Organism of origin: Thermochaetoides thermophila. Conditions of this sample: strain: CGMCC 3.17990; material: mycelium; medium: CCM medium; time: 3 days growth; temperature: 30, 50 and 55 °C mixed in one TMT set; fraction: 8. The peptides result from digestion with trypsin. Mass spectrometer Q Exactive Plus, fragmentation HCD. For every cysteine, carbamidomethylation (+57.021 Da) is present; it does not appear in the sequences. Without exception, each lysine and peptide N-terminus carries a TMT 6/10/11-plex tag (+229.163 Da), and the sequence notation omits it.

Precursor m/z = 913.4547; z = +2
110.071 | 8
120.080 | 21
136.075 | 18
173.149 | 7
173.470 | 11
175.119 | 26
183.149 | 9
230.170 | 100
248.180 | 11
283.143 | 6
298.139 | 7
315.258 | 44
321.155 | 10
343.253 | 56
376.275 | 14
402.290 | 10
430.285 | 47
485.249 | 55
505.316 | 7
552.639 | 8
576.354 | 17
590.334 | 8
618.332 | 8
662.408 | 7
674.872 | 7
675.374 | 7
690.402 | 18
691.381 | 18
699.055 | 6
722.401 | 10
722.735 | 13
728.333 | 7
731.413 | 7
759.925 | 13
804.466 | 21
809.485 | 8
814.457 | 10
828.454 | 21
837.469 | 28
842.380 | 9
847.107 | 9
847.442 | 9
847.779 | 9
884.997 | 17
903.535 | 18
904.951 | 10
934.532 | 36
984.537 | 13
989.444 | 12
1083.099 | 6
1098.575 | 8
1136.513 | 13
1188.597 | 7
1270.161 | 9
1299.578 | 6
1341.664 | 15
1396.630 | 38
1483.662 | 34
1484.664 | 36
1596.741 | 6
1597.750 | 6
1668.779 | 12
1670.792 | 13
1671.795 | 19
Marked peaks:
y1: 175.119
y3: 485.249
y6: 728.333
y7: 842.380
y8: 989.444
y9: 1136.513
y10: 1299.578
y11: 1396.630
y12: 1483.662
b1: 343.253
b2: 430.285
b4: 690.402
b5: 837.469
b6: 984.537
b7: 1098.575
b10: 1341.664
y2-NH3: 321.155
a1: 315.258
a2: 402.290
a4: 662.408
parent-NH3^2: 904.951
immonium F: 120.080
immonium Y: 136.075
intact tag: 230.170
y12 isotope: 1484.664
Candidate: ISPYFFNAGDFYR (0.99)
Molecular formula: C86[13C]4H121N18[15N]O22; Mass error: -4.9 ppm; Cleavages seen: 9 of 12; Source protein: Orotate phosphoribosyltransferase (CTHT_0029650, G0S8F0); Protein positions: 33-45; Residues the ladder does not order: A8-D10, F11-Y12